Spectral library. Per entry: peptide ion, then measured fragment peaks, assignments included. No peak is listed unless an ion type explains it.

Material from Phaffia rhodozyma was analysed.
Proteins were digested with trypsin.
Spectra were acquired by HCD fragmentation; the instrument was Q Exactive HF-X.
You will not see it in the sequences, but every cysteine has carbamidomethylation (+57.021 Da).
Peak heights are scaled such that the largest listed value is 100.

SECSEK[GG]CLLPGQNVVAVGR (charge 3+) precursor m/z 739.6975
133.043 11 imm. C(cam)
175.119 5 y1
189.087 13 a2
199.180 15 internal LL-28
217.082 12 b2
227.175 7 internal LL
232.140 11 y2
274.122 4 internal CL
283.140 11 internal PGQ
331.209 4 y3
377.112 7 b3
397.183 8 internal PGQN
402.246 16 y4
490.271 9 y10-17^2
496.252 9 internal PGQNV
498.783 61 y10^2
501.314 32 y5
516.260 8 internal K[GG]CL
555.324 5 y11^2
600.383 10 y6
629.344 10 internal K[GG]CLL
714.425 19 y7
835.328 4 b6
842.481 5 y8
899.506 15 y9
979.534 5 y10-17
995.363 4 b7
996.558 100 y10
1108.439 9 b8
1109.639 5 y11
1221.524 9 b9
Conf.: firm, 99%

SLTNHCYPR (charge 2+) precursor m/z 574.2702
110.071 8 imm. H
158.092 12 y1-17
173.128 40 a2
175.119 100 y1
201.123 14 b2
272.171 11 y2
366.666 19 y5^2
435.235 8 y3
465.699 9 y7-17^2
474.211 17 y7^2
565.756 13 p-17^2
595.264 21 y4
732.323 18 y5
846.367 13 y6
947.415 21 y7
Conf.: firm, 99%